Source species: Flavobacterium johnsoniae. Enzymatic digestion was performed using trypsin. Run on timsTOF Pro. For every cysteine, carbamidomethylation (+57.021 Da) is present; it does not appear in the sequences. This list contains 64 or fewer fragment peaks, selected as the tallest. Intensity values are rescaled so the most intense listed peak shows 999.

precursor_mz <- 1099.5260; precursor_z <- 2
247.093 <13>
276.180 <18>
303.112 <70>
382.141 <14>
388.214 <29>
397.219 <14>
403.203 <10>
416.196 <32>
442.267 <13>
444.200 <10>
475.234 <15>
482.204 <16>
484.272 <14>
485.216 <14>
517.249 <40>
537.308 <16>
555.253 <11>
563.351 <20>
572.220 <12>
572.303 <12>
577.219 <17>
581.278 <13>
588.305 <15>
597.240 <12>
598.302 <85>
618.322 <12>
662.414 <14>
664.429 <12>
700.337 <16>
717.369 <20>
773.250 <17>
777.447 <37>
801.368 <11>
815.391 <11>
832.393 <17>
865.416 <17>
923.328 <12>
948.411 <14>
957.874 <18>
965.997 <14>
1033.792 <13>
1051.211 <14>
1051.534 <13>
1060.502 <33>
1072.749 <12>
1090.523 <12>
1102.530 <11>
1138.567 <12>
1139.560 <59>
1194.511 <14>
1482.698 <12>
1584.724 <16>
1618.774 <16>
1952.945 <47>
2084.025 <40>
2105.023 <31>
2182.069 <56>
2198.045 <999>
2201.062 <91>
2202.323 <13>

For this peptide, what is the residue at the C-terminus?
Lysine (K)

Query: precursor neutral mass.
M = (m/z − 1.00728) × 2 = 2197.037 Da.

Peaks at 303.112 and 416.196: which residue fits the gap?
Observed 113.084, residue mass 113.084, matched to leucine or isoleucine (L/I).

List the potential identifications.
NMGITVTDDISNCDVLFGVK, firm

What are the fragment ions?
  563.351 y_5
  662.414 y_6
  777.447 y_7
  1051.534 y_9
  1138.567 y_10
  1952.945 y_18
  2084.025 y_19
  303.112 b_3
  416.196 b_4
  517.249 b_5
  717.369 b_7
  832.393 b_8
  1060.502 b_10
  598.302 b_6-H2O
  700.337 b_7-NH3
  1090.523 precursor-H2O 2+
  2198.045 precursor
  403.203 internal MGIT

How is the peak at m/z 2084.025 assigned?
You are looking at y_19 at m/z 2084.025, which corresponds to the last 19 residues (MGITVTDDISNCDVLFGVK), charge 1+.